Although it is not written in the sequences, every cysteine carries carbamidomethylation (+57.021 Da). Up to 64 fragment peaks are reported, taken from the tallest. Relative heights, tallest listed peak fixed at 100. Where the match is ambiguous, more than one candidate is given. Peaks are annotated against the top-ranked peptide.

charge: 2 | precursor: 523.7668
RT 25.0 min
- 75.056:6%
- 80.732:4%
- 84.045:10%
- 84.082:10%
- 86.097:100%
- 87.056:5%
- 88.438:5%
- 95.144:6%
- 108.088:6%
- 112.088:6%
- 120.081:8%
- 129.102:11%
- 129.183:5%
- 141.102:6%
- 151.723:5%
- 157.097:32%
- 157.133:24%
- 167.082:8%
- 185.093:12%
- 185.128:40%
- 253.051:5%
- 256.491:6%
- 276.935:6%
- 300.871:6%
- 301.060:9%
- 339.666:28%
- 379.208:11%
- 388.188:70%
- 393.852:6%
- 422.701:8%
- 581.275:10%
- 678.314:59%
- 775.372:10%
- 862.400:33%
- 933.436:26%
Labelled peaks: L/I immonium = 86.097, R-NH3 immonium = 112.088, F immonium = 120.081, internal SP-CO = 157.097, a(2) = 157.133, internal SP-H2O = 167.082, internal SP = 185.093, b(2) = 185.128, y(6) 2+ = 339.666, y(3) = 379.208, y(7) 2+ = 388.188, y(8)-H2O 2+ = 422.701, y(5) = 581.275, y(6) = 678.314, y(7) = 775.372, y(8) = 862.400, y(9) = 933.436
Suggested sequence: IASPPSDFGR (firm)
Modified residues: none
Molecular formula: C46H71N13O15
Calculated monoisotopic mass: 1045.5193 Da
Mass error: -0.2 ppm
Species: Homo sapiens
Measured neutral mass: 1045.519 Da
Order taken from the database: S6-D7, F8-R10

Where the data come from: Origin (species): Homo sapiens. Experimental condition: material: extracellular vesicles from monocyte-derived macrophages. Digestion: trypsin. Fragmentation = HCD.